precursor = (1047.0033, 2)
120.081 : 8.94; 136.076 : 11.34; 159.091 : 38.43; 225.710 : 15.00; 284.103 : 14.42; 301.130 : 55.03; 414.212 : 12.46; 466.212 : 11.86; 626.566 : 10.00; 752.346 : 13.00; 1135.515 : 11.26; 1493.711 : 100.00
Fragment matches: 136.076 Imm-Y, 159.091 Imm-W, 284.103 b2-NH3, 301.130 b2, 414.212 b3, 752.346 y6, 1493.711 y13
Suggested sequence: WNLSVPDDSTLLYETPDK
Posterior probability: 60%
Other possibilities: something unlisted, 40%

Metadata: The biological material was derived from Solanum lycopersicum. Sample details: strain: Micro-Tom; material: stamens from 10 mm floral buds. Peptides were produced with trypsin as the protease. Run on Q Exactive.